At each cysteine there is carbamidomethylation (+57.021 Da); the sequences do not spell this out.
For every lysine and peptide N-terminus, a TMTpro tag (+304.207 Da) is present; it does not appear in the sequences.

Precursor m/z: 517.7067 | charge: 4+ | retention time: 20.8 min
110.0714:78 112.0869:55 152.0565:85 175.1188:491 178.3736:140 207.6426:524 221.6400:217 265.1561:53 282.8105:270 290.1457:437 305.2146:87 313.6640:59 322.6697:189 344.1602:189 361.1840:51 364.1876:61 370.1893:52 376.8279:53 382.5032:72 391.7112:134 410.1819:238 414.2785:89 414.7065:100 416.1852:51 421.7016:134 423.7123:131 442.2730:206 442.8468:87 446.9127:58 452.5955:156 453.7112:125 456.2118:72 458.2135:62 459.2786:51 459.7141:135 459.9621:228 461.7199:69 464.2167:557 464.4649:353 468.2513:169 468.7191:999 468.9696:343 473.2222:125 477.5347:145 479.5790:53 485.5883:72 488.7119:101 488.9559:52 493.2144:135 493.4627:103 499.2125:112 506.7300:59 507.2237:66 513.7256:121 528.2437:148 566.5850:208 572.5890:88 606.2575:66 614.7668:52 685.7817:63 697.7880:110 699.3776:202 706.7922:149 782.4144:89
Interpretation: HSDT(+79.97)DS(+79.97)DRREDDR
Certainty: favoured
Other candidates: HS(+79.97)DTDS(+79.97)DRREDDR, outside chance
These differ only in where the modification sits.
Measured neutral mass: 2066.798 Da
Assignments for the first candidate: imm(H) 110.07, imm(R-NH3) 112.09, y1 175.12, b1²⁺ 221.64, b2²⁺ 265.16, y6³⁺ 282.81, y2 290.15, cleaved tag 305.21, b3-H2O²⁺ 313.66, b3²⁺ 322.67, b4-H3PO4²⁺ 364.19, a1 414.28, y6-H2O²⁺ 414.71, b5-H3PO4²⁺ 421.70, y6²⁺ 423.71, b1 442.27, prec-H3PO4⁴⁺ 493.21, prec-H3PO4⁴⁺ 13C 493.46

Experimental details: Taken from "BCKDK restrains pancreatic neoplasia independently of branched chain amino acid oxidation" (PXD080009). Material from Mus musculus was analysed. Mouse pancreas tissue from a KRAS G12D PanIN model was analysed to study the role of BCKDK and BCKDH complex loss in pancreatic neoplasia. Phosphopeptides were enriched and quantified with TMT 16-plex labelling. Pancreas ground under liquid nitrogen, lysed with SDC, S-trap tryptic digestion, TMTpro 16-plex labelling, Fe-NTA phosphopeptide enrichment, nanoLC Orbitrap Fusion Lumos with FAIMS, DDA hrMS2. Conditions of this sample: material: pancreas tissue; extract: phosphopeptide enrichment (Fe-NTA). Proteins were digested with trypsin. Mass spectrometer Orbitrap Fusion Lumos, fragmentation HCD.